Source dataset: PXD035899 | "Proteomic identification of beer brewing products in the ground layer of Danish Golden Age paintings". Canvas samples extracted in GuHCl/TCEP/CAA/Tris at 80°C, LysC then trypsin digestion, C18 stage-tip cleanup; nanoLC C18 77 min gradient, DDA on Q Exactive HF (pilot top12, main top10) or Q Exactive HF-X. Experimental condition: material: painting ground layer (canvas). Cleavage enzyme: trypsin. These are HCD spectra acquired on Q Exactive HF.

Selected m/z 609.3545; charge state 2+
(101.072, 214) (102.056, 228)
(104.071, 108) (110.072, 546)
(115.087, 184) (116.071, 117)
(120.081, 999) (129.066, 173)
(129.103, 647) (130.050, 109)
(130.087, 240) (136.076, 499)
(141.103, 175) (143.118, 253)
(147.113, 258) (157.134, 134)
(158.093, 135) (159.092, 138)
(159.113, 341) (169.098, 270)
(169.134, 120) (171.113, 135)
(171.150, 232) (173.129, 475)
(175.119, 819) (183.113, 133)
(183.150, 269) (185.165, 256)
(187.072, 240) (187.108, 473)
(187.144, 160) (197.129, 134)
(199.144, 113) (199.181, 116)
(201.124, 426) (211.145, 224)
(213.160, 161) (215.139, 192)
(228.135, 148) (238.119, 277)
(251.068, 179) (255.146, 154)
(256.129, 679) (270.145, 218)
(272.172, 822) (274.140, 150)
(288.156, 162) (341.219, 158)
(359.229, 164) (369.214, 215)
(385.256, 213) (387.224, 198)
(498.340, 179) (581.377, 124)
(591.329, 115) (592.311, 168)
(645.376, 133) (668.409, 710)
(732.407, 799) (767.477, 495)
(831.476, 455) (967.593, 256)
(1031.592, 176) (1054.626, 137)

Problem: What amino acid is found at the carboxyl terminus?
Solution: It is arginine (R).

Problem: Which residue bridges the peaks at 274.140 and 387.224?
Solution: Gap: 113.084 | Match: leucine or isoleucine (L/I) | Residue mass: 113.084

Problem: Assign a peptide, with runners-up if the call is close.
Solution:
- VSSLVSM(ox)ILPR, 99%

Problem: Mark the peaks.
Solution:
y2	272.172
y1	175.119
y6	732.407
y6-64	668.409
b3-18	256.129
y7-64	767.477
b2	187.108
y7	831.476
a2	159.113
b2-18	169.098
y9-64	967.593
int. SSL-18	270.145
b4-18	369.214
y3	385.256
b4	387.224
y4	498.340
y9	1031.592
a4	359.229
int. SSL	288.156
y2-17	255.146
b3	274.140
y10-64	1054.626
y1-17	158.093
y5	645.376
y5-64	581.377

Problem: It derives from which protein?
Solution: Bifunctional inhibitor/plant lipid transfer protein/seed storage helical domain-containing protein (A0A3B5XT99, Triticum aestivum), residues 326 to 336; the same sequence is also encoded elsewhere (other genes: 102).

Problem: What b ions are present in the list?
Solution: b2, b3 and b4.

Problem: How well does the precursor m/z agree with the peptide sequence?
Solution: A theoretical m/z of 609.3497 puts the error at +7.8 ppm.

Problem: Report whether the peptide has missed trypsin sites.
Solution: Zero missed sites.